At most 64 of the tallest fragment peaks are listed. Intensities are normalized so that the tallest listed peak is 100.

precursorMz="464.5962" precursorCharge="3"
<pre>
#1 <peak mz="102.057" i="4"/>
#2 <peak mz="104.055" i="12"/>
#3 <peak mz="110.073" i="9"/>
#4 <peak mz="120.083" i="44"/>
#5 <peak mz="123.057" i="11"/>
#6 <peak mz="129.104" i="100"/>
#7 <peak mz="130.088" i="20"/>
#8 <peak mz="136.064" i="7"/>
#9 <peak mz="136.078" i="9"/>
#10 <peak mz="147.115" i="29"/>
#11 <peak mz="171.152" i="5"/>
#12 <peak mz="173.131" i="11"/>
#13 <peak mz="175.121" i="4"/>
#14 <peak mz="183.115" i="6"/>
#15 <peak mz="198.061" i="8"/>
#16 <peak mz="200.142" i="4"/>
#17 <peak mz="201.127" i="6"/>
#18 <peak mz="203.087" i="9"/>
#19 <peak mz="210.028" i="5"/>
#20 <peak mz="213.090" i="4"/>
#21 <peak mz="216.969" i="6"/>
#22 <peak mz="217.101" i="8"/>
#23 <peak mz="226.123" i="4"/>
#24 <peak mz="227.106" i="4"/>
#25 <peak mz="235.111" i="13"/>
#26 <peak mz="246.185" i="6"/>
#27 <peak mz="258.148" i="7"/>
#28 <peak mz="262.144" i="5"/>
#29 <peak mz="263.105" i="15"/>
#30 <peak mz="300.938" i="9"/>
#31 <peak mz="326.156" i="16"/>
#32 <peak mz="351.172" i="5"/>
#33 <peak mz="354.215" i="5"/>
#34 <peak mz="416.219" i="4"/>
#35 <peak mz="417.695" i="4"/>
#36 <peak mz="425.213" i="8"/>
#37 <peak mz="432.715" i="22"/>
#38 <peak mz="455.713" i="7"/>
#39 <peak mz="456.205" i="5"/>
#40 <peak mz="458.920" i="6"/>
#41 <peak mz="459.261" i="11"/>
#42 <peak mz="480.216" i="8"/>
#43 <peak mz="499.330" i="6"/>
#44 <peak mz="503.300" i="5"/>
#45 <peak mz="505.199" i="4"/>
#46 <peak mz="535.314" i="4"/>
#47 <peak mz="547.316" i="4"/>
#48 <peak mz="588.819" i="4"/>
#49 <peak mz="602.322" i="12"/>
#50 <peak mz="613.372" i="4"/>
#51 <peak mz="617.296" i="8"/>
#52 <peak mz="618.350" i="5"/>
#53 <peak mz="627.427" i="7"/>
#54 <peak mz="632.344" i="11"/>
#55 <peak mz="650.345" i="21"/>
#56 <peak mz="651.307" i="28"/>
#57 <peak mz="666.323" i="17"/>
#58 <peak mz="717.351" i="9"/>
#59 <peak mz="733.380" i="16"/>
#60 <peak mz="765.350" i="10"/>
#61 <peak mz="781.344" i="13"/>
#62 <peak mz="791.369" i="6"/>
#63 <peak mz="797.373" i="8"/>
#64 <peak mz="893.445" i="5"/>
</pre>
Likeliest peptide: KSGIIKNPEYDK
Chance of being right: 99%
Modifications: none
Elemental formula: C62H102N16O20
Calculated monoisotopic mass: 1390.7456 Da
Mass error: +15.2 ppm
Matched intensity: 40%
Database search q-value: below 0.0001
Taxon: Leuconostoc gelidum
Matched peaks:
<pre>
#1 <peak mz="102.057" i="4"/> (immonium E)
#2 <peak mz="104.055" i="12"/> (none)
#3 <peak mz="110.073" i="9"/> (none)
#4 <peak mz="120.083" i="44"/> (none)
#5 <peak mz="123.057" i="11"/> (none)
#6 <peak mz="129.104" i="100"/> (y1-H2O)
#7 <peak mz="130.088" i="20"/> (y1-NH3)
#8 <peak mz="136.064" i="7"/> (none)
#9 <peak mz="136.078" i="9"/> (immonium Y)
#10 <peak mz="147.115" i="29"/> (y1)
#11 <peak mz="171.152" i="5"/> (none)
#12 <peak mz="173.131" i="11"/> (none)
#13 <peak mz="175.121" i="4"/> (none)
#14 <peak mz="183.115" i="6"/> (none)
#15 <peak mz="198.061" i="8"/> (none)
#16 <peak mz="200.142" i="4"/> (none)
#17 <peak mz="201.127" i="6"/> (none)
#18 <peak mz="203.087" i="9"/> (none)
#19 <peak mz="210.028" i="5"/> (none)
#20 <peak mz="213.090" i="4"/> (none)
#21 <peak mz="216.969" i="6"/> (none)
#22 <peak mz="217.101" i="8"/> (none)
#23 <peak mz="226.123" i="4"/> (none)
#24 <peak mz="227.106" i="4"/> (none)
#25 <peak mz="235.111" i="13"/> (none)
#26 <peak mz="246.185" i="6"/> (none)
#27 <peak mz="258.148" i="7"/> (int. SGI)
#28 <peak mz="262.144" i="5"/> (y2)
#29 <peak mz="263.105" i="15"/> (none)
#30 <peak mz="300.938" i="9"/> (none)
#31 <peak mz="326.156" i="16"/> (y5^2)
#32 <peak mz="351.172" i="5"/> (none)
#33 <peak mz="354.215" i="5"/> (none)
#34 <peak mz="416.219" i="4"/> (none)
#35 <peak mz="417.695" i="4"/> (none)
#36 <peak mz="425.213" i="8"/> (y3)
#37 <peak mz="432.715" i="22"/> (none)
#38 <peak mz="455.713" i="7"/> (none)
#39 <peak mz="456.205" i="5"/> (none)
#40 <peak mz="458.920" i="6"/> (prec-NH3^3)
#41 <peak mz="459.261" i="11"/> (none)
#42 <peak mz="480.216" i="8"/> (none)
#43 <peak mz="499.330" i="6"/> (b5)
#44 <peak mz="503.300" i="5"/> (none)
#45 <peak mz="505.199" i="4"/> (int. PEYD)
#46 <peak mz="535.314" i="4"/> (none)
#47 <peak mz="547.316" i="4"/> (none)
#48 <peak mz="588.819" i="4"/> (y10^2)
#49 <peak mz="602.322" i="12"/> (none)
#50 <peak mz="613.372" i="4"/> (none)
#51 <peak mz="617.296" i="8"/> (none)
#52 <peak mz="618.350" i="5"/> (none)
#53 <peak mz="627.427" i="7"/> (b6)
#54 <peak mz="632.344" i="11"/> (y11^2)
#55 <peak mz="650.345" i="21"/> (none)
#56 <peak mz="651.307" i="28"/> (y5)
#57 <peak mz="666.323" i="17"/> (none)
#58 <peak mz="717.351" i="9"/> (none)
#59 <peak mz="733.380" i="16"/> (none)
#60 <peak mz="765.350" i="10"/> (y6)
#61 <peak mz="781.344" i="13"/> (none)
#62 <peak mz="791.369" i="6"/> (none)
#63 <peak mz="797.373" i="8"/> (none)
#64 <peak mz="893.445" i="5"/> (y7)
</pre>

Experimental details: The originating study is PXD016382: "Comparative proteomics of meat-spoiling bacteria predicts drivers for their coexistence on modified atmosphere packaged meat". Sample details: material: bacterial cells; medium: meat simulation medium; time: exponential growth phase. The digest was prepared with trypsin. Instrument: Q Exactive HF-X, HCD.